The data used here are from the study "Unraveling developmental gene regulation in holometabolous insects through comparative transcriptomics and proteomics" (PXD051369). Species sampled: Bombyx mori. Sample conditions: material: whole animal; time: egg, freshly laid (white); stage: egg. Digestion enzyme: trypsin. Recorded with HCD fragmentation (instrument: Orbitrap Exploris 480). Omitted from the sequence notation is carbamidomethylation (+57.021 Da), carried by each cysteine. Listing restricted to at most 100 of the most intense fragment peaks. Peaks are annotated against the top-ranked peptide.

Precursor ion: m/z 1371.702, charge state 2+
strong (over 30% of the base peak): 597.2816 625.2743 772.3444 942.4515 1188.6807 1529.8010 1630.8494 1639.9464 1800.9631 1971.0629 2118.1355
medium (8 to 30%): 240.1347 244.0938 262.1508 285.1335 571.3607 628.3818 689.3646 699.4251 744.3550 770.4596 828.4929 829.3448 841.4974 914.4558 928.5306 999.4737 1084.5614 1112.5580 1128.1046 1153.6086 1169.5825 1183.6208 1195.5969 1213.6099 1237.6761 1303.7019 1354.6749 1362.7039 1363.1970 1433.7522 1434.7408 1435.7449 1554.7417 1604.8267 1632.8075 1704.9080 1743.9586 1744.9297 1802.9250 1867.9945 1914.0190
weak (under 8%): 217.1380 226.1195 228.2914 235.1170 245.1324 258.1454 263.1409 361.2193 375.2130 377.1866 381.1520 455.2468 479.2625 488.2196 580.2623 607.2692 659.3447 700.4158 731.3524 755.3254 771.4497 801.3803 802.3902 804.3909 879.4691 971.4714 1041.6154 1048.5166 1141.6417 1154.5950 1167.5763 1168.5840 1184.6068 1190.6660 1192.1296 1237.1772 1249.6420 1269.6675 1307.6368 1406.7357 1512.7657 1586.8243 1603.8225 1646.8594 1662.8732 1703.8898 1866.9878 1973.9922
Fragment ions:
mz,ion
1529.8010,y15+
1800.9631,y18+
1971.0629,y20+
625.2743,b5+
772.3444,b6+
942.4515,b8+
1630.8494,y16+
1188.6807,y12+
597.2816,a5+
2118.1355,y21+
1112.5580,b10+
628.3818,y6+
1195.5969,b11-H2O+
1363.1970,parent-NH3++
928.5306,y10+
1213.6099,b11+
999.4737,b9+
744.3550,a6+
262.1508,y2+
699.4251,y7+
914.4558,a8+
1743.9586,y17+
1914.0190,y19+
770.4596,y8+
1362.7039,parent-H2O++
1303.7019,y13+
571.3607,y5+
1183.6208,y23-NH3++
1128.1046,y22++
841.4974,y9+
1084.5614,a10+
1554.7417,b14+
285.1335,internal-HF
244.0938,internal-DQ
217.1380,a2+
1041.6154,y11+
226.1195,internal-AGP
245.1324,b2+
1249.6420,y24++
361.2193,y3+
488.2196,b4+
755.3254,b6-NH3+
607.2692,b5-H2O+
381.1520,internal-DQH
1192.1296,y23++
1512.7657,y15-NH3+
Plausible peptides: {"LMDQHFGLGLTPEDFLSAAAGPLVSR": "confident"}
Modifications: none | Monoisotopic mass: 2741.3847 Da | Matched intensity: 67% | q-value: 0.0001 | Protein match: Heat shock protein hsp 19.9 (Hsp19.9, Q5R1P7) | Location: 18-43